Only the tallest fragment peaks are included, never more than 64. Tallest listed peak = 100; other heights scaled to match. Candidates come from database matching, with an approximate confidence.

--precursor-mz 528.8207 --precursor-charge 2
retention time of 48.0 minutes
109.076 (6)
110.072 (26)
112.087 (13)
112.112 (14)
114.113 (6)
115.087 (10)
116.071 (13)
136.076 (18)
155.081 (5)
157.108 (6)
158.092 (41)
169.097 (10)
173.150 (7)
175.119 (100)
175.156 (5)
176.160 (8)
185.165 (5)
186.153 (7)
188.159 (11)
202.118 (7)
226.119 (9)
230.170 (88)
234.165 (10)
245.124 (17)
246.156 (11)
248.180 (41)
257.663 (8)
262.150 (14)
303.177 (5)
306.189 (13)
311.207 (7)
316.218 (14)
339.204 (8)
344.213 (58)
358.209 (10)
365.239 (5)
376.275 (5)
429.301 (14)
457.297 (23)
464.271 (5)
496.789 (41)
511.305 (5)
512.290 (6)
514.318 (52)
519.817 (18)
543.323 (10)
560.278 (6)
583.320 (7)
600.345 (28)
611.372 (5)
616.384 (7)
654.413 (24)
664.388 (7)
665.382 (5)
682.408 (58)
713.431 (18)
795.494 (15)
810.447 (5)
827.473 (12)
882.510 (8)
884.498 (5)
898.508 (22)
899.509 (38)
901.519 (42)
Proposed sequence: [TMT6plex]-NLGPALSR (near certain, 99%)
Formula: C43[13C]4H82N13[15N]O13
Monoisotopic mass: 1055.6290 Da
Error: -2.1 ppm
Species: Mus musculus
Measured neutral mass: 1055.627 Da
Stretches of unproven order: none
Explained peaks: y1 at 175.119, cleaved tag at 230.170, b5 at 682.408, b1 at 344.213, b3 at 514.318, y1-NH3 at 158.092, y6 at 600.345, a5 at 654.413, b2 at 457.297, precursor-H2O++ at 519.817, y7 at 713.431, y2-NH3 at 245.124, b6 at 795.494, a1 at 316.218, y2 at 262.150, a2 at 429.301, imm R-NH3 at 112.087, y3-NH3 at 358.209, y5 at 543.323, int(PA) at 169.097, int(GPA) at 226.119, int(LGPA) at 339.204, y6-NH3 at 583.320, y1-H2O at 157.108, b4 at 611.372, int(GP) at 155.081, b5-NH3 at 665.382

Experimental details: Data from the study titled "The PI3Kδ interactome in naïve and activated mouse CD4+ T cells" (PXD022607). The sample was taken from Mus musculus. Recorded for this sample: material: CD4+ T cell blasts; extract: streptavidin affinity purification; mixed: p110δ-AviTag vs control pull-down, unstimulated vs TCR-stimulated. The proteins underwent trypsin digestion. The instrument in this experiment was Q Exactive Plus; ions were fragmented by HCD.